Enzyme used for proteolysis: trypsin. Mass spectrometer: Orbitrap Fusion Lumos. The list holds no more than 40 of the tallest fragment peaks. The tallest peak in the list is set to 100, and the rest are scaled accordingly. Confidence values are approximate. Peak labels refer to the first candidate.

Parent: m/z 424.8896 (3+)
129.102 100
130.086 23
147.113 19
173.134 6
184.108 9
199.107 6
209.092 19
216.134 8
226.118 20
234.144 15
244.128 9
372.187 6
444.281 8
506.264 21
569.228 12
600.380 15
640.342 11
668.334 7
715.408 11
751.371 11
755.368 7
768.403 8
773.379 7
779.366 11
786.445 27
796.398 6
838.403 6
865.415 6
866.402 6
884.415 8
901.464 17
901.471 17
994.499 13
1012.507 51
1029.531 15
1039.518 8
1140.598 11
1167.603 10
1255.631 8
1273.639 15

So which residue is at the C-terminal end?
Lysine, K.

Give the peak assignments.
147.113 y1 | 234.144 y2 | 444.281 y4 | 600.380 y5 | 715.408 y6 | 786.445 y7 | 901.471 y8 | 1029.531 y9 | 244.128 b2 | 372.187 b3 | 1039.518 b9 | 129.102 y1-H2O | 130.086 y1-NH3 | 1012.507 y9-NH3 | 506.264 y9-H2O^2 | 1140.598 y10-NH3 | 226.118 b2-H2O | 216.134 a2

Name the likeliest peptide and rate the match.
DKQDADRPLSK
Match probability: 99%
Other possibilities: none in contention

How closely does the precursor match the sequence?
theoretical_mz=424.8896; error=0.0 ppm.

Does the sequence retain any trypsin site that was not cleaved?
1 in total, after K2.